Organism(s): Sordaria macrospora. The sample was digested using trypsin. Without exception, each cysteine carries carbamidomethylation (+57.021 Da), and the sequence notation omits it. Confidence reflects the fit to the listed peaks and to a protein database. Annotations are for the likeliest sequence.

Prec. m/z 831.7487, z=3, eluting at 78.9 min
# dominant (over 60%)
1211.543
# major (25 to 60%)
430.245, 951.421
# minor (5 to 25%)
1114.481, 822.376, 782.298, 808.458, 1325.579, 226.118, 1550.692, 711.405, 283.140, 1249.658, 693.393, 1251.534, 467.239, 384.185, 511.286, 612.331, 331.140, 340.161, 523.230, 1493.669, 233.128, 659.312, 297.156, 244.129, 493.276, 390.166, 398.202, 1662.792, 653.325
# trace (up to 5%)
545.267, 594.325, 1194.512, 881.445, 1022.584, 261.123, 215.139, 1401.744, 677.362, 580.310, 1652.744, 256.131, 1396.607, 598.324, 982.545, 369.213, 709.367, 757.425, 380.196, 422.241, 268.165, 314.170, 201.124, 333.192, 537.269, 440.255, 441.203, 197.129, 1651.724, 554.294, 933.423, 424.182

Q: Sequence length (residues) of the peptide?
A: Number of residues: 23.

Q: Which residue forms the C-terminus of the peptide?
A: Residue: lysine (K).

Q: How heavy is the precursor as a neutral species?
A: 2492.224 Da, found by subtracting 1.00728 from the m/z and multiplying the difference by 3.

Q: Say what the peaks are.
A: y2 +WK at 333.192, y3 +P at 430.245, y4 +D at 545.267, y5 +N at 659.312, y6 +Y at 822.376, y7 +E at 951.421, y8 +Y at 1114.481, y9 +P at 1211.543, y10 +N at 1325.579, y11 +A at 1396.607, y12 +P at 1493.669, y13 +G at 1550.692, y14 +T at 1651.724, b3 +AAT at 244.129, y9-NH3 at 1194.512, b3-H2O at 226.118, b4-H2O at 297.156, b5-H2O at 398.202, b6-H2O at 511.286, b7-H2O at 612.331, b8-H2O at 711.405, b11-H2O at 982.545, int TL-H2O at 197.129, int TV at 201.124, int TL at 215.139, int PY-CO at 233.128, int TGP at 256.131, int PY at 261.123, int PAN at 283.140, int GPAN at 340.161, int LTGP at 369.213, int PYE at 390.166, int PYEYND at 782.298

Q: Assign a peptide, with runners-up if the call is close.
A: AATATLTVLTGPANPYEYNDPWK
ID confidence: 0.99
Competing matches: none

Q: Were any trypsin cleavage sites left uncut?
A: Zero missed sites.

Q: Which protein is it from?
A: non-reducing end alpha-L-arabinofuranosidase (SMACR_03542, A0A8S9A4T6), residues 614 to 636.